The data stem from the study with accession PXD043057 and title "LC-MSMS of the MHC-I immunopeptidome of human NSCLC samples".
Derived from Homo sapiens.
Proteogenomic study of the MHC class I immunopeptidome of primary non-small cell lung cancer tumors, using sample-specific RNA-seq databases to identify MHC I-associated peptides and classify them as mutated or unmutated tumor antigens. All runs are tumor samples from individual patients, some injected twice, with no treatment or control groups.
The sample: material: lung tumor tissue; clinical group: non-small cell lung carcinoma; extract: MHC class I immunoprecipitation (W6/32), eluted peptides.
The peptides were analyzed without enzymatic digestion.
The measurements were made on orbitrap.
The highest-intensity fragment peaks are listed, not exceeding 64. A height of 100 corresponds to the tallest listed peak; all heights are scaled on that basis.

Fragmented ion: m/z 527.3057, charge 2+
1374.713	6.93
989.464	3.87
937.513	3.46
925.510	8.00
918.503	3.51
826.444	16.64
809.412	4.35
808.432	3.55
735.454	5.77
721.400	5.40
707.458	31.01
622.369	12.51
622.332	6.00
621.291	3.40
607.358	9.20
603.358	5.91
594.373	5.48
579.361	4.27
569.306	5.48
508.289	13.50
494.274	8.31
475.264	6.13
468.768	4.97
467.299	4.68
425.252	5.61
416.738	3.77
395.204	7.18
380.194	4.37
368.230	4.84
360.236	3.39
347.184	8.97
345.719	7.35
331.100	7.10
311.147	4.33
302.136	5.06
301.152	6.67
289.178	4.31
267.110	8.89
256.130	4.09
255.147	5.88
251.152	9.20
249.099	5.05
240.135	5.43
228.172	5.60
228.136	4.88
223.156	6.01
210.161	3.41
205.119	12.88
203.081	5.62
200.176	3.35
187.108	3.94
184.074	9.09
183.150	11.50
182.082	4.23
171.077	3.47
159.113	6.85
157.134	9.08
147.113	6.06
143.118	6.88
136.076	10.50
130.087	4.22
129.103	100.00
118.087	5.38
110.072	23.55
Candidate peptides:
#1 KVKEHINSV (near certain)
Modified residues: none; Mass error: -0.9 ppm; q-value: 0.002; Species: Homo sapiens; Observed mass: 1052.597 Da; Residues whose order the peaks leave open: K3-E4
Peak identities:
110.072 → immonium H
118.087 → y1
187.108 → y2-18
200.176 → a2
205.119 → y2
210.161 → b2-18
228.172 → b2
301.152 → y3-18
302.136 → y3-17
368.230 → b6^2
380.194 → int(EHI)
395.204 → int(KEH)
416.738 → b7-17^2
425.252 → b7^2
467.299 → b4-18
468.768 → b8^2
494.274 → int(VKEH)
508.289 → int(KEHI)
569.306 → y5
594.373 → a5
622.369 → b5
707.458 → a6
735.454 → b6
808.432 → y7-18
809.412 → y7-17
826.444 → y7
925.510 → y8